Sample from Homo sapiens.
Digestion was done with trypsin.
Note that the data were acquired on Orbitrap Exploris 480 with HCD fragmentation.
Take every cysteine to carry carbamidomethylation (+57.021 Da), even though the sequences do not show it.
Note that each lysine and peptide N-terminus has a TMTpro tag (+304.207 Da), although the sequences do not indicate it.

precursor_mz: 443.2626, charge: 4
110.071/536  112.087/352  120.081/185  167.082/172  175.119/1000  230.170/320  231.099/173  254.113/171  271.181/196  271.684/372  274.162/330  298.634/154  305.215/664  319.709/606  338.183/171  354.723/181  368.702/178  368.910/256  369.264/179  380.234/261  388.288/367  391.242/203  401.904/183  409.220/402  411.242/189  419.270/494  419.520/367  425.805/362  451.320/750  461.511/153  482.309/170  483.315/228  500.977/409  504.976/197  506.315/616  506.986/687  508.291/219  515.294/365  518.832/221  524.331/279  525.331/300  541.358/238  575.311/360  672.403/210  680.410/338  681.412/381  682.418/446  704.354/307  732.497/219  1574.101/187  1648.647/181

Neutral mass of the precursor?
The calculation (m/z − 1.00728) × 4 returns 1769.021 Da.

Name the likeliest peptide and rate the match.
{"KIDS[+79.9663]PPIRR": "near certain"}

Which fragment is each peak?
| m/z | ion |
|---|---|
| 112.087 | R-NH3 immonium |
| 175.119 | y1 |
| 271.181 | y4^2 |
| 305.215 | tag ion |
| 319.709 | y5^2 |
| 369.264 | b1^2 |
| 425.805 | b2^2 |
| 483.315 | b3^2 |
| 524.331 | y4-NH3 |
| 541.358 | y4 |